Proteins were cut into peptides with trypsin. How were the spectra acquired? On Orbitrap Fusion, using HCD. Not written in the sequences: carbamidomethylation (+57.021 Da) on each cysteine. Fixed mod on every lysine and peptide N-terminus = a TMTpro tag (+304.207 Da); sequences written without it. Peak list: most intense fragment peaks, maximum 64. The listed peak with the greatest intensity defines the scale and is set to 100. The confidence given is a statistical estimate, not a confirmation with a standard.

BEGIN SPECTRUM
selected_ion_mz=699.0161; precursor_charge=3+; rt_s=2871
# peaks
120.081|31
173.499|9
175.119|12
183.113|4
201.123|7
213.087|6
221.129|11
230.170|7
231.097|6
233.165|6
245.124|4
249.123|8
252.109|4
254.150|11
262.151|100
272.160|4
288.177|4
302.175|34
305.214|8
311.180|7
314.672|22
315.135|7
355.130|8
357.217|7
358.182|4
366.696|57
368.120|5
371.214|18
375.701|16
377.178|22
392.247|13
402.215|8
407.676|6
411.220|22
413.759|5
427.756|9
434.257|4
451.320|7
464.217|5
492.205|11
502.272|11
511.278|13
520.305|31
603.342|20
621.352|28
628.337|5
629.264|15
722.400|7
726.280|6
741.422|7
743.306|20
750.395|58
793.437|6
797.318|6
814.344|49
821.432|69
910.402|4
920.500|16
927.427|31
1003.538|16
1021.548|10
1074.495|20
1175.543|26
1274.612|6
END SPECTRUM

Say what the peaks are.
175.119 -> y(1), 262.151 -> y(2), 377.178 -> y(3), 492.205 -> y(4), 629.264 -> y(5), 315.135 -> y(5)^2+, 743.306 -> y(6), 814.344 -> y(7), 407.676 -> y(7)^2+, 927.427 -> y(8), 464.217 -> y(8)^2+, 1074.495 -> y(9), 1175.543 -> y(10), 1274.612 -> y(11), 392.247 -> b(1), 520.305 -> b(2), 621.352 -> b(3), 750.395 -> b(4), 821.432 -> b(5), 920.500 -> b(6), 1021.548 -> b(7), 245.124 -> y(2)-NH3, 726.280 -> y(6)-NH3, 797.318 -> y(7)-NH3, 910.402 -> y(8)-NH3, 603.342 -> b(3)-H2O, 1003.538 -> b(7)-H2O, 722.400 -> a(4), 793.437 -> a(5), 183.113 -> int. VT-H2O, 201.123 -> int. VT, 213.087 -> int. TE-H2O, 221.129 -> int. TF-CO, 231.097 -> int. TE, 249.123 -> int. TF, 252.109 -> int. NH, 254.150 -> int. AVT-H2O, 272.160 -> int. AVT, 368.120 -> int. HDD, 120.081 -> imm. F, 305.214 -> intact tag

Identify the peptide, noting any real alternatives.
SQTEAVTFLANHDDSR
Estimated probability: 99%
Lower-ranked matches: -

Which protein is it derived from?
DNA polymerase delta interacting protein 2 (Poldip2, A0A8I6A984), residues 179 to 194.

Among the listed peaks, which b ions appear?
b1, b2, b3, b4, b5, b6 and b7.